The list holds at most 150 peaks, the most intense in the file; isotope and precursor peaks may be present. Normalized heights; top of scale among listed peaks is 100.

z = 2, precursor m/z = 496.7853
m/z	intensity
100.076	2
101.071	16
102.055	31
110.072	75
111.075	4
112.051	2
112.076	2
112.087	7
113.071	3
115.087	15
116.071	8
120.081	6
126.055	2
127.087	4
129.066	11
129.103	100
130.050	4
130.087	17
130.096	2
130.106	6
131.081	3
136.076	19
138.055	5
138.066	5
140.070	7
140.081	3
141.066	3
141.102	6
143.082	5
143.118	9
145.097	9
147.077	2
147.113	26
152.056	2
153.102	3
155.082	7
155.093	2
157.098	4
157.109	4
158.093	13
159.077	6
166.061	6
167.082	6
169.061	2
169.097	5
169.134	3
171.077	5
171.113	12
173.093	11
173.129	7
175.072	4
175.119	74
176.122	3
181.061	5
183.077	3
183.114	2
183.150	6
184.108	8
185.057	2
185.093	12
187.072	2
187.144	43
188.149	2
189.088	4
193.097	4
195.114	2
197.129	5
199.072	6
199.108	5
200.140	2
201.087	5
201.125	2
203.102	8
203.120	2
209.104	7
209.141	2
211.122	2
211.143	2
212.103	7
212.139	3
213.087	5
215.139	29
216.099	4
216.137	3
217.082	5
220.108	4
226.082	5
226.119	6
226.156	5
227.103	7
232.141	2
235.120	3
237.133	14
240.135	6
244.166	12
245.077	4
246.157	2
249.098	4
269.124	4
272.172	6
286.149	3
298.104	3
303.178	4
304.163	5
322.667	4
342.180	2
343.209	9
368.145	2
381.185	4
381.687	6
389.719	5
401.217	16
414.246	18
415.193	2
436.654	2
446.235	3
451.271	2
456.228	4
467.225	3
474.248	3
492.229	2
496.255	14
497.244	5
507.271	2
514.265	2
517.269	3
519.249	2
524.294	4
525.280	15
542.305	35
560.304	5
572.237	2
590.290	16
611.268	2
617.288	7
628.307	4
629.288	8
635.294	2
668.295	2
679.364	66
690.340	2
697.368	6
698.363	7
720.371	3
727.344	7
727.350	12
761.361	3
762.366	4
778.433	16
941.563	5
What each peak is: y1 (175.119) | y2 (246.157) | y3 (343.209) | y4 (414.246) | y5 (542.305) | y6 (679.364) | y7 (778.433) | y7²⁺ (389.719) | b2 (215.139) | b4 (451.271) | y1-H2O (157.109) | y1-NH3 (158.093) | y5-NH3 (525.280) | b2-H2O (197.129) | b8-NH3²⁺ (401.217) | a2 (187.144) | int. APA (240.135) | Q immonium (101.071) | H immonium (110.072) | R-NH3 immonium (112.087) | H immonium+i (111.075) | y1+i (176.122) | a2+i (188.149)
Shortlist:
#1 TLVHQAPAR	99%
Elemental formula: C43H73N15O12; Bonds covered: 7 of 8; Precursor neutral mass: 991.556 Da; Residues whose order the peaks leave open: T1-L2

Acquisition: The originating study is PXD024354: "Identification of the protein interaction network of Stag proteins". The analysed material came from Homo sapiens. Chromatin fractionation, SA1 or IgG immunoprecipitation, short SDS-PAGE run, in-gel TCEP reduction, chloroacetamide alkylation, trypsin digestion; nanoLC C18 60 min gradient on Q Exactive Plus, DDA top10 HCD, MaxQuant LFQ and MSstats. Experimental condition: strain: HCT116 RAD21-mAID-mClover OsTIR1; material: chromatin-bound protein immunoprecipitate. Enzyme used for proteolysis: trypsin. Fragment peaks have been charge-reduced to 1+ wherever their charge could be determined.